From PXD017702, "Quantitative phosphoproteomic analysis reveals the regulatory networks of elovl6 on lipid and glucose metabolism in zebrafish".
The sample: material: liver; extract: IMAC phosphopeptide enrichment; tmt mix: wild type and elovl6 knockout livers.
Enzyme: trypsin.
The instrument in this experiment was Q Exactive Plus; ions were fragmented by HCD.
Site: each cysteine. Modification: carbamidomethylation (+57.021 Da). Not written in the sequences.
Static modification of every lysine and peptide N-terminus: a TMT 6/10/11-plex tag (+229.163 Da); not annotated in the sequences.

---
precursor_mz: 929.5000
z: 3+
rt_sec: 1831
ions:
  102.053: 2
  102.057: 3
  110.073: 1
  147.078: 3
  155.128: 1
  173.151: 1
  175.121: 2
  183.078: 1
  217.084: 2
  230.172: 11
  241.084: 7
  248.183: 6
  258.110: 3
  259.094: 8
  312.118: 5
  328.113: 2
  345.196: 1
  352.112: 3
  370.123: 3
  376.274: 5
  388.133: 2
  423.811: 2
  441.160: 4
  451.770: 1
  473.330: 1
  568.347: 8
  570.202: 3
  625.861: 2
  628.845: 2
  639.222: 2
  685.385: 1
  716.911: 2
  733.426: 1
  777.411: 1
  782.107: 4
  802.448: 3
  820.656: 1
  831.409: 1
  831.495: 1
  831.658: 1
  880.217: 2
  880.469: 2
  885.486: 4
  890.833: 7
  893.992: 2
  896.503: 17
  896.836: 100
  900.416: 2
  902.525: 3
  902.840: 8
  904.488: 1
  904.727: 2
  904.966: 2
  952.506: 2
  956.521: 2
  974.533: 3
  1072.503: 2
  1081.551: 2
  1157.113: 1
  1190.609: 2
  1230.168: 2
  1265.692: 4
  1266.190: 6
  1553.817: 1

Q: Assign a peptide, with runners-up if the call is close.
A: DKEAPQELS[Phospho]DCELKK - confident, 99%

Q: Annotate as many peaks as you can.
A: precursor-H3PO4+++ 896.836 | y5++ 568.347 | y1 376.274 | b4 902.525 | y8-H3PO4++ 716.911 | y6++ 625.861 | b7++ 628.845 | y3++ 423.811 | y11-H3PO4++ 893.992 | b3 831.495 | b8++ 685.385 | b10-H3PO4 1553.817 | b4++ 451.770 | b1 345.196 | b10-H3PO4++ 777.411 | b14-H3PO4++ 1157.113

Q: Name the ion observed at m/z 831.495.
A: The annotation at m/z 831.495 is b3, which stands for the first 3 residues (DKE), charge 1+.